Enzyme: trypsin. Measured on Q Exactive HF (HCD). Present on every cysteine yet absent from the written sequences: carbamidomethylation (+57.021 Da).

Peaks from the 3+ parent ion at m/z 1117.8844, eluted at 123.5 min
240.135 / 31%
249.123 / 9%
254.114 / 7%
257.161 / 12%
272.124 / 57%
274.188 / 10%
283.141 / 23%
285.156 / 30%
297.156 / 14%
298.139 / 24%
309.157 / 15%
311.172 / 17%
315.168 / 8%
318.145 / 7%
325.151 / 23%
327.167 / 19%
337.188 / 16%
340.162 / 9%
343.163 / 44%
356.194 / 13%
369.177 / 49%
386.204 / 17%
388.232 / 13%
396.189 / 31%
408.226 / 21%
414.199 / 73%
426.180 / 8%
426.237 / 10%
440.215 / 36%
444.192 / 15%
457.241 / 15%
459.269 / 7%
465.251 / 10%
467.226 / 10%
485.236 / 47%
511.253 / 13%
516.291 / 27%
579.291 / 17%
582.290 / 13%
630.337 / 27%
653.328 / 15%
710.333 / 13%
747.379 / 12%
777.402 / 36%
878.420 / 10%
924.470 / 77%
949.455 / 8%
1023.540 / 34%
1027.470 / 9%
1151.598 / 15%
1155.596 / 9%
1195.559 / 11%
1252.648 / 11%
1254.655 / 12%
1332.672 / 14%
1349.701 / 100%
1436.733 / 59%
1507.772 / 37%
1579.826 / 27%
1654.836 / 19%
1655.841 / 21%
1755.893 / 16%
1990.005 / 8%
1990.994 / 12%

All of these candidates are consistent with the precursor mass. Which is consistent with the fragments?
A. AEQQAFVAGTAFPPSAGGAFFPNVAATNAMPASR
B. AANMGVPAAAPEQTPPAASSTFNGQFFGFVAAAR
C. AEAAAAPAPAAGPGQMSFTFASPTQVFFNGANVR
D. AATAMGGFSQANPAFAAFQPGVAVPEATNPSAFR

AEAAAAPAPAAGPGQMSFTFASPTQVFFNGANVR, option C. The number of matched b and y ions is 0 for A, 1 for B, 22 for C and 1 for D.

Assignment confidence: 0.99
Matched peaks:
* 240.135 = AAP internal
* 249.123 = FT internal
* 254.114 = b3-H2O
* 257.161 = y2-NH3
* 272.124 = b3
* 274.188 = y2
* 283.141 = PGQ internal
* 285.156 = ANV internal
* 297.156 = PAAG internal
* 309.157 = PTQ-H2O internal
* 311.172 = AAAP internal
* 315.168 = a4
* 325.151 = b4-H2O
* 327.167 = PTQ internal
* 337.188 = APAP internal
* 340.162 = GPGQ internal
* 343.163 = b4
* 386.204 = a5
* 388.232 = y3
* 396.189 = b5-H2O
* 408.226 = PAPAA internal
* 414.199 = b5
* 426.237 = PTQV internal
* 457.241 = a6
* 459.269 = y4
* 467.226 = b6-H2O
* 485.236 = b6
* 516.291 = y5
* 582.290 = b7
* 630.337 = y6
* 653.328 = b8
* 777.402 = y7
* 924.470 = y8
* 1023.540 = y9
* 1151.598 = y10
* 1252.648 = y11
* 1332.672 = y12-NH3
* 1349.701 = y12
* 1436.733 = y13
* 1507.772 = y14
* 1654.836 = y15
* 1655.841 = y15 iso1
* 1755.893 = y16
* 1990.005 = y18
* 1990.994 = y18 iso1